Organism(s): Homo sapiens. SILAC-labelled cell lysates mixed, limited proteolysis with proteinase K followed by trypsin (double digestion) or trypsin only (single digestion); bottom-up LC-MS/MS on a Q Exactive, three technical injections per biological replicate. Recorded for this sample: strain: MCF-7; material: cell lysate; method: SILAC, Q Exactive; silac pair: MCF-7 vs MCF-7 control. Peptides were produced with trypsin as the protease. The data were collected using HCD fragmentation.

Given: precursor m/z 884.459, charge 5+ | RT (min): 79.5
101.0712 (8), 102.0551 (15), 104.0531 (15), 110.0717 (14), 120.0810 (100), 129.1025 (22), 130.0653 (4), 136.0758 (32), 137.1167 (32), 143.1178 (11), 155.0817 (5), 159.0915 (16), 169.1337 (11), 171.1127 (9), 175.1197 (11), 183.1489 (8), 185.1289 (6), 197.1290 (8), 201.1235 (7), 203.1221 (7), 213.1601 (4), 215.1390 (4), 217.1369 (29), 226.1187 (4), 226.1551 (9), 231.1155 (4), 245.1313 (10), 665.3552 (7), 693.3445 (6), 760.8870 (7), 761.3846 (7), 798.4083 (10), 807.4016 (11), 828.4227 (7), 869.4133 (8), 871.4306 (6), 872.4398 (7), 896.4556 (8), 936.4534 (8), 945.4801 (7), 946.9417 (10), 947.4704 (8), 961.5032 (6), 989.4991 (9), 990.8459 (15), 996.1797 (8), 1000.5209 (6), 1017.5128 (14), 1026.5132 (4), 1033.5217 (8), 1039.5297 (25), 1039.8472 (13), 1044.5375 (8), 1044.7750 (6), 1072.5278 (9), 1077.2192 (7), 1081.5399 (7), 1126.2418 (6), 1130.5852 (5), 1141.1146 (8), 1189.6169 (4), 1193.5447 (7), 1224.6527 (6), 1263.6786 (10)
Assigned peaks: 120.0810 [imm F]; 136.0758 [imm Y]; 217.1369 [a2]; 159.0915 [imm W]; 104.0531 [imm M]; 102.0551 [imm E]; 175.1197 [y1]; 807.4016 [y6]; 946.9417 [y16²⁺]; 245.1313 [b2]; 101.0712 [imm Q]; 996.1797 [y26³⁺]; 1141.1146 [b20-NH3²⁺]; 936.4534 [y7]; 693.3445 [y5]; 1189.6169 [b10]
Proposed peptide: MIPKVEWSAFLEAADNLRLIQVPKGPVEGYEENEEFLR isolated at M+1 (0.45) / MIPKVEWSAFLEAADN[Deamidated]LRLIQVPKGPVEGYEENEEFLR (0.10) / MIPKVEWSAFLEAADNLRLIQ[Deamidated]VPKGPVEGYEENEEFLR (0.05) / another sequence or form (0.40)